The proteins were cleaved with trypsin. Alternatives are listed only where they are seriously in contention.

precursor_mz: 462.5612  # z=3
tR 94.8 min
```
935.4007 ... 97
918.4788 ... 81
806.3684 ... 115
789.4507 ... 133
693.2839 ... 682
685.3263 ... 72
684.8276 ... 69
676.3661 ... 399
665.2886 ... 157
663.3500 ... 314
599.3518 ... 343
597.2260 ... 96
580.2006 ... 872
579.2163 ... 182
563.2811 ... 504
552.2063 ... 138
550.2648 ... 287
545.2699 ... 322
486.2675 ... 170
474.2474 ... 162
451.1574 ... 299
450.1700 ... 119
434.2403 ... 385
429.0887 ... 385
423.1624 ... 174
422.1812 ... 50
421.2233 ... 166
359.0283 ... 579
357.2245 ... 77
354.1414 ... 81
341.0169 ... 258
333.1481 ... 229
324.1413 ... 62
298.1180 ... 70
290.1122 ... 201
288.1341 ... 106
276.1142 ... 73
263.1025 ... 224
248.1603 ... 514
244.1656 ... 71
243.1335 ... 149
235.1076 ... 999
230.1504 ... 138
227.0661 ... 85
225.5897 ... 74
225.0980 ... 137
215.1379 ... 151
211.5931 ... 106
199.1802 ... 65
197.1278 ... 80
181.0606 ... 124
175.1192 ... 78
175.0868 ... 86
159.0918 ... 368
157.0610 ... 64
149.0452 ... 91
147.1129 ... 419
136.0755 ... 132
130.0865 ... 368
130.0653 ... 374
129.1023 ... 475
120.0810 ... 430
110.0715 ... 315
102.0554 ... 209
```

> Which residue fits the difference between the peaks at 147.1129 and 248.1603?
Difference 101.0474, in line with threonine (T) (residue mass 101.0477).

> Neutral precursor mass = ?
1384.662 Da, obtained as 3 × (m/z − 1.00728).

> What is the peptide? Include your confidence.
QDSHEIIEWTK
Assignment confidence: 99%

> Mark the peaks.
147.1129 y1+ +K; 248.1603 y2+ +T; 434.2403 y3+ +W; 563.2811 y4+ +E; 676.3661 y5+ +I; 789.4507 y6+ +I; 597.2260 b5+; 129.1023 y1-H2O+; 130.0865 y1-NH3+; 230.1504 y2-H2O+; 545.2699 y4-H2O+; 227.0661 b2-NH3+; 450.1700 b4-H2O+; 451.1574 b4-NH3+; 225.5897 b4-H2O++; 579.2163 b5-H2O+; 580.2006 b5-NH3+; 290.1122 b5-H2O++; 693.2839 b6-NH3+; 806.3684 b7-NH3+; 215.1379 internal EI-CO; 225.0980 internal SH; 243.1335 internal EI; 288.1341 internal WT; 354.1414 internal SHE; 102.0554 immonium E; 110.0715 immonium H; 159.0918 immonium W

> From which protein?
Polyprenyl synthetase (B0X56_09000, A0ABD6QUJ9, Helicobacter pylori), residues 250 to 260; it is shared, with other genes numbering 30.

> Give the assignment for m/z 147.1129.
The m/z 147.1129 peak is y1+, meaning the last residue (K), charge 1+.

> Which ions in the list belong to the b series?
b5.

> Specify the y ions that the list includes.
y1, y2, y3, y4, y5 and y6.